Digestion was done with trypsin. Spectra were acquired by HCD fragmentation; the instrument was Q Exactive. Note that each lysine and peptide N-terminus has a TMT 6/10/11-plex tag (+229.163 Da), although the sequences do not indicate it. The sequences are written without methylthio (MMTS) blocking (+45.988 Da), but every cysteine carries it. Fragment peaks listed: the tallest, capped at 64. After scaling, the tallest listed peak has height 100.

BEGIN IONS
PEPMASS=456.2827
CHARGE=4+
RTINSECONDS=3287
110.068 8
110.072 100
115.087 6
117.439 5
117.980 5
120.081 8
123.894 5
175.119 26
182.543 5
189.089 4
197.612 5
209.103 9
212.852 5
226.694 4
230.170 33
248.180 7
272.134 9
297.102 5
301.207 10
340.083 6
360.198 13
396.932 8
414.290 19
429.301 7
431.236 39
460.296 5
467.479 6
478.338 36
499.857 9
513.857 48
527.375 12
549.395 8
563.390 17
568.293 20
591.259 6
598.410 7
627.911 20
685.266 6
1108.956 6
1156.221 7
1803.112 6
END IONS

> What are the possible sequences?
AIIAKAVEHAANR
Confidence: very strong

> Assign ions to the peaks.
110.07: immonium H | 175.12: y1 | 209.10: int. HA | 230.17: whole tag | 272.13: y2-NH3 | 301.21: b1 | 360.20: y3 | 414.29: b2 | 429.30: int. AK | 431.24: y4 | 478.34: b5++ | 513.86: b6++ | 527.38: b3 | 563.39: b7++ | 568.29: y5 | 598.41: b4 | 627.91: b8++